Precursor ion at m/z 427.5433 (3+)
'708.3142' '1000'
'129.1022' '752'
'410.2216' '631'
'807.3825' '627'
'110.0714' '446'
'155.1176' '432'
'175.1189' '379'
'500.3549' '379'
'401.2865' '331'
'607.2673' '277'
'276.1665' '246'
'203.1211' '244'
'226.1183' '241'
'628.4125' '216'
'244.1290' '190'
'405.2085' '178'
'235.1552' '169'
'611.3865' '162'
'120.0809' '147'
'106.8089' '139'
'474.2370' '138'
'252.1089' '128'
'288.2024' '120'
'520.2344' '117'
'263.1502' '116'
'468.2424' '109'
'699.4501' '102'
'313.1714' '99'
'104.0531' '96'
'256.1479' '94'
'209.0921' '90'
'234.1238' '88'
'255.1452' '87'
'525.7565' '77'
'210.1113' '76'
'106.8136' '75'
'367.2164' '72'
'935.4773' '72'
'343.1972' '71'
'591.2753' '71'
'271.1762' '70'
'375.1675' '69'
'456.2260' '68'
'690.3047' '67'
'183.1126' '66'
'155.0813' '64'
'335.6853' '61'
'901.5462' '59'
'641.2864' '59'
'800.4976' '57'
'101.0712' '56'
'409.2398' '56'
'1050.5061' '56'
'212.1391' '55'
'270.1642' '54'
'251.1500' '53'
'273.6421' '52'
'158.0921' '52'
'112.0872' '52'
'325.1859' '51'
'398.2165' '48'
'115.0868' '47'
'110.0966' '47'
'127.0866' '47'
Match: VMDKVTSDETR (very strong, 99%)
Chemical formula: C51H89N15O21S
Calculated mass: 1279.6078 Da
Error: +0.2 ppm
Explained intensity: 40%
Backbone bonds with an ion: 10 of 10
Taxon: Homo sapiens
Precursor neutral mass: 1279.608 Da
Stretches of unproven order: none
Ions assigned: y1 175.1189, y2 276.1665, y3 405.2085, y4 520.2344, y5 607.2673, y6 708.3142, y7 807.3825, y8 935.4773, y8++ 468.2424, y9 1050.5061, y9++ 525.7565, y10++ 591.2753, b4 474.2370, y1-NH3 158.0921, y4-NH3++ 252.1089, y6-H2O 690.3047, b4-H2O 456.2260, a2 203.1211, internal DKV 343.1972, internal MDK 375.1675, Imm-M 104.0531, Imm-R-NH3 112.0872

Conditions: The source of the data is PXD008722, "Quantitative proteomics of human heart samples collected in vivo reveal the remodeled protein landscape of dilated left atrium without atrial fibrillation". The sample analysed here came from Homo sapiens. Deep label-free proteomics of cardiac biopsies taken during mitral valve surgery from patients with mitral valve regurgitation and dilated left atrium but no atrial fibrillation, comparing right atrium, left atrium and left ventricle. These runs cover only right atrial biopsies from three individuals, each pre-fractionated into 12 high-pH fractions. enzyme=trypsin. Acquisition details: instrument Q Exactive, fragmentation HCD.